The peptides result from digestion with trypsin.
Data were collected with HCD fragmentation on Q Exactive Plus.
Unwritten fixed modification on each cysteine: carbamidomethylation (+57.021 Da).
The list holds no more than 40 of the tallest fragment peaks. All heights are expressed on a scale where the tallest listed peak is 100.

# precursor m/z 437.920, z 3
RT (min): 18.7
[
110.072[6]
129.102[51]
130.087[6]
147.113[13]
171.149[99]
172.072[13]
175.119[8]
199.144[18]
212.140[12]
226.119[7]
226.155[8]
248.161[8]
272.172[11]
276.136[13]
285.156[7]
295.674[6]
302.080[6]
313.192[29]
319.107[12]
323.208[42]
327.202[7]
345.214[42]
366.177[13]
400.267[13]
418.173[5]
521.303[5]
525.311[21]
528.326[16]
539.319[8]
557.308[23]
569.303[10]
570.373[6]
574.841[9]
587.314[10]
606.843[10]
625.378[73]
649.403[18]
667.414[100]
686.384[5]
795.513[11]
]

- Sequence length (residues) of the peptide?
  The peptide is 12 residues long.

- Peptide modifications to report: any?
  Yes. On the peptide: oxidation on M5.

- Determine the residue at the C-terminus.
  Lysine [K].

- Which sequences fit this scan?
  VVGNM(ox)KPPKPTK (0.99)

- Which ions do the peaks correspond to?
  - 129.10: y1-H2O
- 130.09: y1-NH3
- 147.11: y1
- 171.15: a2
- 172.07: GN internal
- 199.14: b2
- 226.16: KP internal
- 248.16: y2
- 276.14: M(ox)K internal
- 319.11: GNM(ox) internal
- 323.21: KPP internal
- 327.20: y3-H2O
- 345.21: y3
- 418.17: VGNM(ox) internal
- 525.31: y10-CH4SO^2
- 557.31: y10^2
- 574.84: y11-CH4SO^2
- 606.84: y11^2
- 649.40: y6-H2O
- 667.41: y6
- 795.51: y7

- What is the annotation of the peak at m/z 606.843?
  At m/z 606.843 the ion is y11^2, which denotes the last 11 residues (VGNMKPPKPTK), charge 2+.

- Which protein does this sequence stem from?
  Transcriptional repressor CTCF (CTCF, P49711), residues 245 to 256.

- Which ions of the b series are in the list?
  b2.

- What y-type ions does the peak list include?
  y1, y2, y3, y6, y7, y10 and y11.